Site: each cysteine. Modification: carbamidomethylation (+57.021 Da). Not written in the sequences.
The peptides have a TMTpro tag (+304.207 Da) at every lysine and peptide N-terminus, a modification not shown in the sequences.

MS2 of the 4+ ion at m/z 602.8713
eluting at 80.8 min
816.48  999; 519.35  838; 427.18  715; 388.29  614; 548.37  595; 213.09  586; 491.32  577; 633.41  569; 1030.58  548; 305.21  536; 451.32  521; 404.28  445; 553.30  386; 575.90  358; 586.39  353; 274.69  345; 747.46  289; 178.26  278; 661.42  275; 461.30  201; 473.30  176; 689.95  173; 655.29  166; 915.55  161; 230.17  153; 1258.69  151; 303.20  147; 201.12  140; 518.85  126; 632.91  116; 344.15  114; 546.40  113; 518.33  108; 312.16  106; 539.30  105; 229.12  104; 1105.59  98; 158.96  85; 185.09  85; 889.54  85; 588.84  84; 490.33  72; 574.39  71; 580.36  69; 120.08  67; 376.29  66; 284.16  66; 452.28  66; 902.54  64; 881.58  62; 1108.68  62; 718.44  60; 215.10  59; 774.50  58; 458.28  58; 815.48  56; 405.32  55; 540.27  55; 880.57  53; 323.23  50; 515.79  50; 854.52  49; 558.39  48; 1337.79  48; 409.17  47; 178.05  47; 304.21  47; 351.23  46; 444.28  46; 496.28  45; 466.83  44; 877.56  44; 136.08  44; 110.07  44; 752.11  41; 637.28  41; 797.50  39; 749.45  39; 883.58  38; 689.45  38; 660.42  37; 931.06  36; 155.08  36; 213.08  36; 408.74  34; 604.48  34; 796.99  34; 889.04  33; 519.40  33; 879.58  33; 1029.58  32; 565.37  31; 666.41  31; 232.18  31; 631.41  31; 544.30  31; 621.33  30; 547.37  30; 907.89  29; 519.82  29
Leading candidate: VSLPDVDLDLKGPK
Probability: 0.99
Alternatives: nothing close
PTMs: only the fixed ones
Formula: C91[13C]21H189N19[15N]6O31
Calculated monoisotopic mass: 2407.4508 Da
Share of listed intensity explained: 71%
Bonds covered: 12 of 13
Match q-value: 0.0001
Fragment annotation: 155.08 [internal GP], 185.09 [internal PD-CO], 201.12 [internal SL], 213.09 [internal PD], 215.10 [internal DV], 229.12 [internal DL], 274.69 [y_2++], 303.20 [y_3++], 305.21 [cleaved tag], 312.16 [internal PDV], 344.15 [internal DLD], 376.29 [a_1], 404.28 [b_1], 427.18 [internal PDVD], 451.32 [y_1], 473.30 [b_2-H2O], 490.33 [internal KG], 491.32 [b_2], 519.35 [y_4++], 540.27 [internal PDVDL], 546.40 [internal LK], 548.37 [y_2], 575.90 [y_5++], 586.39 [b_3-H2O], 633.41 [y_6++], 655.29 [internal PDVDLD], 661.42 [internal DLK], 689.95 [y_7++], 718.44 [internal DLKG], 747.46 [y_8++], 774.50 [internal LDLK], 796.99 [y_9++], 797.50 [y_9++ isotope], 816.48 [b_5], 854.52 [y_10++], 902.54 [b_11++], 915.55 [b_6], 931.06 [b_12++], 1030.58 [b_7], 1258.69 [b_9]

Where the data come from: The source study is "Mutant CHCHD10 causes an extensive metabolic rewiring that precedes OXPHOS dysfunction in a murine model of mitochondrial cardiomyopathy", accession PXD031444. Sample: Mus musculus. Sample conditions: material: heart. Peptides were produced with trypsin as the protease. Tandem mass spectra were obtained on Orbitrap Fusion Lumos by means of HCD fragmentation.